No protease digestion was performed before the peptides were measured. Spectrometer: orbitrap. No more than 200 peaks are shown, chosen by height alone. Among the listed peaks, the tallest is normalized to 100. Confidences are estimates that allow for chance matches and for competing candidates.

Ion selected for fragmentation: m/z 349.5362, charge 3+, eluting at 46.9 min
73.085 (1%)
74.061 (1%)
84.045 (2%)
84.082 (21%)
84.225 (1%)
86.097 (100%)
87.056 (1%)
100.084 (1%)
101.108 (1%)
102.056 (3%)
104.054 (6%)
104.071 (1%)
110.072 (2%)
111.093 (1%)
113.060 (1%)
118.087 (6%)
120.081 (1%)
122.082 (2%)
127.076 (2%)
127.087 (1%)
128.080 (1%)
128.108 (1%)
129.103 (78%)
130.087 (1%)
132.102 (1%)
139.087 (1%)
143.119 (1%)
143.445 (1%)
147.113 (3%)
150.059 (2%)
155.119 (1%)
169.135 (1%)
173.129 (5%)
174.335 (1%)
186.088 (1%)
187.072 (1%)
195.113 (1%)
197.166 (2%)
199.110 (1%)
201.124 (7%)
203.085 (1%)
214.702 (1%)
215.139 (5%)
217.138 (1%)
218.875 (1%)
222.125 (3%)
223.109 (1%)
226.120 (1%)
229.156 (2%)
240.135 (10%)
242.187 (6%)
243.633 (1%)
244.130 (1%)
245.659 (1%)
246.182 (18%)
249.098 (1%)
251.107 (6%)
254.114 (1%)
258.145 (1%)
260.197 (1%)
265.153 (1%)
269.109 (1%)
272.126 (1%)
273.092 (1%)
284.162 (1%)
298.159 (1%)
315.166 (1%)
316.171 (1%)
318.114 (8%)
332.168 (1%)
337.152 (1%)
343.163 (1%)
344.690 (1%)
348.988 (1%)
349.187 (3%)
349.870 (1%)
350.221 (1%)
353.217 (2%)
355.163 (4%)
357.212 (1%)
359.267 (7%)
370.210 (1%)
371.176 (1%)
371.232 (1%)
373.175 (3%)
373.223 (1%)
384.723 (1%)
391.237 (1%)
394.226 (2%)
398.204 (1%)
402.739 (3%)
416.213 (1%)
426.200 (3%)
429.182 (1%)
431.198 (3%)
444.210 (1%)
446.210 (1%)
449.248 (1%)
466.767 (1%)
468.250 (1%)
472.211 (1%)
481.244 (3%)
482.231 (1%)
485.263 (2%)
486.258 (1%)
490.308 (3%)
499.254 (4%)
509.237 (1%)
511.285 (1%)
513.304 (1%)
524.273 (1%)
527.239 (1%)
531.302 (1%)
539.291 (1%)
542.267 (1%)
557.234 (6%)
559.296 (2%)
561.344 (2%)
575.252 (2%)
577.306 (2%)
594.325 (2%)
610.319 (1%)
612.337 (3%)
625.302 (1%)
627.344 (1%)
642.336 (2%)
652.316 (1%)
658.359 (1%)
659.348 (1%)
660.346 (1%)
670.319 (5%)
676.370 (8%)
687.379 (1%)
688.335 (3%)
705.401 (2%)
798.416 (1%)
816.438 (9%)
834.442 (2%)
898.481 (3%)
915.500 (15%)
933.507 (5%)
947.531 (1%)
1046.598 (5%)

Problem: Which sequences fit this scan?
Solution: IEKDAMIKV
Est. probability: 99%

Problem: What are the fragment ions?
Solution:
m/z 86.097: imm. L/I
m/z 84.082: imm. K-NH3
m/z 246.182: y(2)
m/z 915.500: y(8)-H2O
m/z 240.135: int EK-H2O
m/z 676.370: y(6)
m/z 318.114: int DAM
m/z 359.267: y(3)
m/z 242.187: int IK
m/z 104.054: imm. M
m/z 118.087: y(1)
m/z 670.319: b(6)-H2O
m/z 933.507: y(8)
m/z 215.139: a(2)
m/z 1046.598: precursor
m/z 355.163: int EKD-H2O
m/z 102.056: imm. E
m/z 402.739: y(7)++
m/z 688.335: b(6)
m/z 490.308: y(4)
m/z 373.175: int EKD
m/z 431.198: int DAMI
m/z 229.156: y(2)-NH3
m/z 84.045: imm. E-H2O
m/z 561.344: y(5)
m/z 394.226: y(7)-NH3++
m/z 353.217: b(3)-H2O
m/z 468.250: b(4)-H2O
m/z 258.145: int EK
m/z 446.210: int KDAM
m/z 658.359: y(6)-H2O
m/z 187.072: int DA
m/z 444.210: int EKDA
m/z 315.166: int KDA
m/z 486.258: b(4)
m/z 203.085: int AM
m/z 101.108: imm. K
m/z 371.232: b(3)
m/z 244.130: int KD
m/z 245.659: y(4)++
m/z 659.348: y(6)-NH3
m/z 316.171: int AMI
m/z 243.633: b(4)++

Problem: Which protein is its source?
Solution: Angiomotin-like protein 1 (AMOTL1, Q8IY63), residues 763 to 771 (other genes whose proteins hold it: 1).

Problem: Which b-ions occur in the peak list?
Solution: b3, b4 and b6.